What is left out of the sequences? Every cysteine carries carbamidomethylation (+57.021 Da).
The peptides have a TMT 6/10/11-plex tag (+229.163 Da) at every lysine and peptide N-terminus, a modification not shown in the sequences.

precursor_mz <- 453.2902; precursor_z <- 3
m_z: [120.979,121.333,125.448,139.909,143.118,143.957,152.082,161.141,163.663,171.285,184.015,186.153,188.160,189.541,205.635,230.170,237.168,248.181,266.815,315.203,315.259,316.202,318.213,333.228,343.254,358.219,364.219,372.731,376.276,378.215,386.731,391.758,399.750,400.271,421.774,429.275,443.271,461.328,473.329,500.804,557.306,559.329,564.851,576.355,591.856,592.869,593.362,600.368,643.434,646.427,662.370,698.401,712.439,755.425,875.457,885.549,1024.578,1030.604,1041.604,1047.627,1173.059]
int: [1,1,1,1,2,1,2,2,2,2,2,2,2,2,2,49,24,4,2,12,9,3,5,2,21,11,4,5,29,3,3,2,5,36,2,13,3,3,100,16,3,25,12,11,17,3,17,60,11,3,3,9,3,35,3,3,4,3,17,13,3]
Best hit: LTDRGLPK
Estimated confidence: secure, 99%
Modified residues: only the fixed ones
Chemical formula: C55[13C]8H110N14[15N]2O16
Intensity explained: 57%
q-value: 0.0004
Residues whose order the peaks leave open: T2-D3
Matched peaks: y1+ (376.276), y2+ (473.329), y2++ (237.168), y4+ (643.434), y5++ (400.271), b1+ (343.254), b3+ (559.329), b4++ (358.219), b5++ (386.731), b6++ (443.271), y5-NH3++ (391.758), b4-NH3+ (698.401), b5-NH3+ (755.425), b5-NH3++ (378.215), a1+ (315.259), cleaved tag (230.170)

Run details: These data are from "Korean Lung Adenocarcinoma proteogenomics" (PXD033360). The biological material was derived from Homo sapiens. The sample: material: lung tissue; clinical group: never-smoker lung adenocarcinoma without EGFR or ALK alteration; extract: tryptic peptides, high-pH reversed-phase fraction, global proteome; fraction: 13. The proteins were cleaved with trypsin. Tandem mass spectra were obtained on Q Exactive by means of HCD fragmentation.